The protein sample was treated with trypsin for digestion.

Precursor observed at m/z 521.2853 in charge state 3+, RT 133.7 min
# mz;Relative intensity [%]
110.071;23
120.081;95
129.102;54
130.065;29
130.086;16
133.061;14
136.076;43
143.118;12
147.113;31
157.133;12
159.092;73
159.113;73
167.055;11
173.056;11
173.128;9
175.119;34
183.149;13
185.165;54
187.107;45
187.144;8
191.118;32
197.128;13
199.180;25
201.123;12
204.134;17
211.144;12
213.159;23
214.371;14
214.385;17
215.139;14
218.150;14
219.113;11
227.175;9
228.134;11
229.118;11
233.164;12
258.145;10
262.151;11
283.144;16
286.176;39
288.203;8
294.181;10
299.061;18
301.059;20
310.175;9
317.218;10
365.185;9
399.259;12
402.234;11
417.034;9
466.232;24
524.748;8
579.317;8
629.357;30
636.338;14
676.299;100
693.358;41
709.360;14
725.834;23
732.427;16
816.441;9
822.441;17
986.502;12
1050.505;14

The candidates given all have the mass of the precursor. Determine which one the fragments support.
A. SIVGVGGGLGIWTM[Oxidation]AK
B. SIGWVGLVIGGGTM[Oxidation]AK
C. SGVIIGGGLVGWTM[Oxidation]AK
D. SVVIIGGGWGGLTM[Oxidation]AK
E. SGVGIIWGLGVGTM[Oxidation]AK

Answer: D
Matching b and y ions: 5 for A, 6 for B, 4 for C, 11 for D and 4 for E.

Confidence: almost certain
Explained peaks: y1+ at 147.113, y2+ at 218.150, y3+ at 365.185, y4+ at 466.232, y5+ at 579.317, y6+ at 636.338, y7+ at 693.358, y11+ at 1050.505, b2+ at 187.107, b3+ at 286.176, b4+ at 399.259, y1-H2O+ at 129.102, y1-NH3+ at 130.086, y2-NH3+ at 201.123, y4-CH4SO+ at 402.234, y7-CH4SO+ at 629.357, y11-CH4SO+ at 986.502, a2+ at 159.113, internal IGG at 228.134, immonium W at 159.092